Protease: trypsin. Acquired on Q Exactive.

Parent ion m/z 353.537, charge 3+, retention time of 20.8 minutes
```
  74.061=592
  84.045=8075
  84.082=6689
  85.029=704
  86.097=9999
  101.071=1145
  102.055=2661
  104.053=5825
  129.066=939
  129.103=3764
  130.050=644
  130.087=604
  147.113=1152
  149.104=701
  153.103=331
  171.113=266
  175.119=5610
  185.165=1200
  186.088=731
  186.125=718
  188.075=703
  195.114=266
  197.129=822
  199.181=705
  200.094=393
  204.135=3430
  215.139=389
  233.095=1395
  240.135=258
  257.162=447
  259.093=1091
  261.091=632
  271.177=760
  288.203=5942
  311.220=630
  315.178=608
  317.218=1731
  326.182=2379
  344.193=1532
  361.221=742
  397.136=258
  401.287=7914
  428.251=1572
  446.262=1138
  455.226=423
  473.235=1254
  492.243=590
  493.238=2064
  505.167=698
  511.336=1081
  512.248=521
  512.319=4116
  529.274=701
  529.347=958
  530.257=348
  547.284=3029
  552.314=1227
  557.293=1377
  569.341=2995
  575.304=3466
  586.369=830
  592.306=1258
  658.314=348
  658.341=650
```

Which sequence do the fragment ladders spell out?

For precursor m/z 353.537 and charge 3+: neutral mass 1057.589 Da.

The y-ion series, read from the C-terminus, with a start of 19.018 (water plus a proton):
y1 175.119: +156.101 = R
y2 288.203: +113.084 = L/I
y3 401.287: +113.084 = L/I
y4 529.347: +128.060 = Q
y5 586.369: +57.022 = G
The whole peptide (MH+) lies 472.23 above the last y ion, matching an unresolved gap

Take a proton (1.007) as the start and read the b series from the N-terminus:
b(n) 257.162: +256.155 = maybe K + Q; order not shown
b(n) 344.193: +87.031 = S
b(n) 473.235: +129.042 = E
b(n) 530.257: +57.022 = G
b(n) 658.314: +128.057 = Q
From the last b ion to the whole peptide (MH+, less water): 382.27 = an unresolved gap

What the steps support is [256.155 Da]SEGQLLR; they leave the rest open. Leu and Ile weigh the same, so both are written L.

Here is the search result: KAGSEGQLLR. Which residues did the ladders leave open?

256.155: KAG, 256.154 by calculation
Total: 1057.588 Da calculated, 1057.589 Da from the precursor.

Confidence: very high
Matched peaks: 86.097 -> immonium L/I | 84.045 -> immonium E-H2O | 401.287 -> y3 | 84.082 -> immonium K-NH3 | 288.203 -> y2 | 175.119 -> y1 | 512.319 -> y4-NH3 | 569.341 -> y5-NH3 | 102.055 -> immonium E | 326.182 -> b4-H2O | 344.193 -> b4 | 473.235 -> b5 | 101.071 -> immonium Q | 511.336 -> y4-H2O | 529.347 -> y4 | 129.066 -> internal AG | 586.369 -> y5 | 271.177 -> y2-NH3 | 186.088 -> internal GQ | 512.248 -> b6-H2O | 257.162 -> b3 | 455.226 -> b5-H2O | 530.257 -> b6 | 658.314 -> b7 | 240.135 -> b3-NH3